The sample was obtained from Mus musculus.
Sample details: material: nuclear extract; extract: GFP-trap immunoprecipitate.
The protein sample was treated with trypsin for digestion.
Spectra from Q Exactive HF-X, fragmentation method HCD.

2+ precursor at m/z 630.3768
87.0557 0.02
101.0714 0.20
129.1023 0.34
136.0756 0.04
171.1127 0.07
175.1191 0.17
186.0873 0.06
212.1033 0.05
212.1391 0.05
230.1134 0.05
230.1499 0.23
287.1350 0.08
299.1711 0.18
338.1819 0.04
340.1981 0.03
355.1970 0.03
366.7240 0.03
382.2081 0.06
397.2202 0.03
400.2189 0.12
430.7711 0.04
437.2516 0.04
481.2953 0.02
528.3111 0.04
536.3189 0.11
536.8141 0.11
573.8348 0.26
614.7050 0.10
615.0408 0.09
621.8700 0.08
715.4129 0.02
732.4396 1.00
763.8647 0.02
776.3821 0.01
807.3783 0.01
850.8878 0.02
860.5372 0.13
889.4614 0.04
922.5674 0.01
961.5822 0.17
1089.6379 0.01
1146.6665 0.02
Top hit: IGQTKPVVVYR
Certainty: secure
PTMs: none | Chemical formula: C58H98N16O15 | Theoretical neutral mass: 1258.7398 Da | Error: -0.6 ppm | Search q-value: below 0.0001 | Stretches of unproven order: P6-V7
Annotation:
101.0714	immonium Q
136.0756	immonium Y
171.1127	b2
175.1191	y1
186.0873	internal-GQ
212.1033	internal-QT-H2O
212.1391	internal-TK-H2O
230.1134	internal-QT
230.1499	internal-TK
287.1350	internal-GQT
299.1711	b3
338.1819	y2
366.7240	y6²⁺
382.2081	b4-H2O
400.2189	b4
430.7711	y7²⁺
437.2516	y3
481.2953	y8²⁺
528.3111	b5
536.3189	y4
536.8141	y9-NH3²⁺
573.8348	y10²⁺
621.8700	p-NH3²⁺
715.4129	y6-NH3
732.4396	y6
860.5372	y7
922.5674	b9
961.5822	y8
1089.6379	y9
1146.6665	y10